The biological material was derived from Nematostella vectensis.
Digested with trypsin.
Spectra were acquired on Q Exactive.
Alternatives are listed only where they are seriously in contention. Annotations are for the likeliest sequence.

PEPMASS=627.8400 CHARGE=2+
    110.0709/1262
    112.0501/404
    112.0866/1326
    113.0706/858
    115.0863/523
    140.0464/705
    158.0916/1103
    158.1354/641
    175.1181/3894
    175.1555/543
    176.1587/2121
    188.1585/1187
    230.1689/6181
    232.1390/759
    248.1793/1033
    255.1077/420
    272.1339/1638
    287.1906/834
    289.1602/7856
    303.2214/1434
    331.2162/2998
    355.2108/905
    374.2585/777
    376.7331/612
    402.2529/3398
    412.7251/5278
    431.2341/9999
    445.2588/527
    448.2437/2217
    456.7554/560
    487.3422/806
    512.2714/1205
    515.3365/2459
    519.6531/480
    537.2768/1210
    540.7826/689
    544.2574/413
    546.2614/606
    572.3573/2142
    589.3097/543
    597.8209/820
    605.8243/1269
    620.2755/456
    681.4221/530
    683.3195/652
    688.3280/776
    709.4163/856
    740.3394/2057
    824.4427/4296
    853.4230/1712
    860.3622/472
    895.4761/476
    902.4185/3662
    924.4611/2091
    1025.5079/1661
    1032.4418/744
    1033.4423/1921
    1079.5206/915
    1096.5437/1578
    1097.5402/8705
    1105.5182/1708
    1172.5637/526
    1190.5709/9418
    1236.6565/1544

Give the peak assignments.
  110.0709 imm(H)
  112.0866 imm(R-NH3)
  158.0916 y1-NH3
  175.1181 y1
  230.1689 tag ion
  232.1390 y2
  303.2214 a1
  331.2162 b1
  355.2108 b5++
  374.2585 a2
  402.2529 b2
  412.7251 b6++
  431.2341 y4
  448.2437 b7++
  487.3422 a3
  512.2714 b8++
  515.3365 b3
  540.7826 b9++
  546.2614 y5
  572.3573 b4
  681.4221 a5
  683.3195 y6
  709.4163 b5
  740.3394 y7
  824.4427 b6
  853.4230 y8
  895.4761 b7
  924.4611 y9

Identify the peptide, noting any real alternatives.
{"(tmt)-TAIGHDAQGR": "confident, 99%"}